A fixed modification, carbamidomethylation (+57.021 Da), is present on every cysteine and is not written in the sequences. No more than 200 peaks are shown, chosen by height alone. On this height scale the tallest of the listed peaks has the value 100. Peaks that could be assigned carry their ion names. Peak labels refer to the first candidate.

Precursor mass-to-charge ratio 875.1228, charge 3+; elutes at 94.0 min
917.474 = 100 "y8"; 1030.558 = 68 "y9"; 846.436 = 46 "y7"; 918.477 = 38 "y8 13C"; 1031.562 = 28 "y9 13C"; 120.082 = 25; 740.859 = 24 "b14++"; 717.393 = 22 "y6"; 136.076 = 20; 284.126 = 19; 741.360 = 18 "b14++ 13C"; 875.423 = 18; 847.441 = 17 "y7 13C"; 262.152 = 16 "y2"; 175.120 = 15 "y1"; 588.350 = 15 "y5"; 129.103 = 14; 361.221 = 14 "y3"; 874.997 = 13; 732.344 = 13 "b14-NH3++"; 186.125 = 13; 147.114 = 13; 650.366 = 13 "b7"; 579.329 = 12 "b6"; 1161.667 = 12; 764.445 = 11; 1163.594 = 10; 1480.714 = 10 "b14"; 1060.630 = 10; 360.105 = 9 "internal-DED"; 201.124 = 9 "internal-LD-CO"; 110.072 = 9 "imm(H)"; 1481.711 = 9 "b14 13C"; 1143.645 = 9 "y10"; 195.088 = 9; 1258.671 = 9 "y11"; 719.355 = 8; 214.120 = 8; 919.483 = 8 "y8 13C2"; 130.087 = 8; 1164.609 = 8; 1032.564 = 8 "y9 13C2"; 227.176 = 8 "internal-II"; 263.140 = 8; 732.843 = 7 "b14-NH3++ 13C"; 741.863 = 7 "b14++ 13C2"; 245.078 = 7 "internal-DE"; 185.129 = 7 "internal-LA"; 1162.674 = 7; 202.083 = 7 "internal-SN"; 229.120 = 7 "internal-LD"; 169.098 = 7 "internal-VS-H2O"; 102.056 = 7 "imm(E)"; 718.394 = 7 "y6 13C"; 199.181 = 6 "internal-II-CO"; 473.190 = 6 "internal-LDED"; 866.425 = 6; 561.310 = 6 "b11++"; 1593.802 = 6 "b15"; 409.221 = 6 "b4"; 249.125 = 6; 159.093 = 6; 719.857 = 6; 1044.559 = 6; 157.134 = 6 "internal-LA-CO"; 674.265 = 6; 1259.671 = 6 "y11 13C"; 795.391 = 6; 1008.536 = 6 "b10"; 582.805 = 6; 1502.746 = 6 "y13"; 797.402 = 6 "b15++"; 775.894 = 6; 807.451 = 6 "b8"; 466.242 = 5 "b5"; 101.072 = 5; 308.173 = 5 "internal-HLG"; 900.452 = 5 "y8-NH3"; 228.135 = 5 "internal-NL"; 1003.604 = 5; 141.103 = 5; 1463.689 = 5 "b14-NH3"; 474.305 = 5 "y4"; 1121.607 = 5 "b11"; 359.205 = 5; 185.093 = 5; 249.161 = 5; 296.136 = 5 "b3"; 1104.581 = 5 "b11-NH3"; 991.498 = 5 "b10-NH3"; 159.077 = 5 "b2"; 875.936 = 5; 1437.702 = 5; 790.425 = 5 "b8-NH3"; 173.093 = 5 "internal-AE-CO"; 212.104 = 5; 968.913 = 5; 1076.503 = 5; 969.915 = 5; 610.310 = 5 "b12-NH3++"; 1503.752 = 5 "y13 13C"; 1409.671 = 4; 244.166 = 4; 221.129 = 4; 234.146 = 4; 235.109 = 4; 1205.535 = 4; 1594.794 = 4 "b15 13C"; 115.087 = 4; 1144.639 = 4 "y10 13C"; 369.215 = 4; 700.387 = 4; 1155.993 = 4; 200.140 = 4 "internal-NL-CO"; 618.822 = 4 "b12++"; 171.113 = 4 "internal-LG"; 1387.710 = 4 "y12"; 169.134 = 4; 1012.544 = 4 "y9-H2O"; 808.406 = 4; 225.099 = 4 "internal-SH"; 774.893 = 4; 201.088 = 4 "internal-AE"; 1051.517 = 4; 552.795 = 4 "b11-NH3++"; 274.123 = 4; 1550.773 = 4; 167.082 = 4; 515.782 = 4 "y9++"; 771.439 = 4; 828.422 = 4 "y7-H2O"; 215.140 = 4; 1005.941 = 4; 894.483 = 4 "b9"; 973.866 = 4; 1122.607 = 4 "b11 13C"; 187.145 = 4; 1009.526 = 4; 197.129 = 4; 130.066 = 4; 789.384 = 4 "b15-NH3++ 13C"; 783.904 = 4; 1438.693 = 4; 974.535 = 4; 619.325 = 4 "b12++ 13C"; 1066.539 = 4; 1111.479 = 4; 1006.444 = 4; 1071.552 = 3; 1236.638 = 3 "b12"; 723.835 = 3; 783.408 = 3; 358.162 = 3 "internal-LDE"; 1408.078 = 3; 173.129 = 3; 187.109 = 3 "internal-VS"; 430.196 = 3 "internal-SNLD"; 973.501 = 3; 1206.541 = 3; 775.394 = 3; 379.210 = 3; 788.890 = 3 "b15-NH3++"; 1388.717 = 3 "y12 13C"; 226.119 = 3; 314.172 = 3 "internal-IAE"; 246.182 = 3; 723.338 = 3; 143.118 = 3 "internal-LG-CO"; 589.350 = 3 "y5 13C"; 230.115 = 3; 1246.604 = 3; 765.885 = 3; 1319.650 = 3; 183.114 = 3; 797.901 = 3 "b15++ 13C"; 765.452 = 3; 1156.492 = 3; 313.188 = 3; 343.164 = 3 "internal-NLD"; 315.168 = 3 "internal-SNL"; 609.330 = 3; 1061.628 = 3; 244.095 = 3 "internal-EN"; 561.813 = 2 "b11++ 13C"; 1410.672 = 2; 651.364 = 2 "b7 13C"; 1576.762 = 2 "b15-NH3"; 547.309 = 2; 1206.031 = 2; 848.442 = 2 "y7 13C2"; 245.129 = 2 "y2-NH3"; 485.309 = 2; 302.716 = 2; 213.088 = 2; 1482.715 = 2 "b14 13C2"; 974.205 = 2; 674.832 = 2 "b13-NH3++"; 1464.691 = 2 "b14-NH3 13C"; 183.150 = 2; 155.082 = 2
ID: ASHLGLAR(cit)SNLDEDIIAEENIVSR, 98%
PTMs: citrullination on R8
Chemical formula: C110H183N33O41
Calculated monoisotopic mass: 2622.3249 Da
Intensity explained: 61%
Bond coverage: 22 of 23
Species: Homo sapiens
Neutral mass: 2622.347 Da
Order not fixed by the main ion series: A1-S2

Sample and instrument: The sample was obtained from Homo sapiens. Sample conditions: material: saliva; clinical group: healthy. Enzyme used for proteolysis: trypsin. Fragmented by HCD.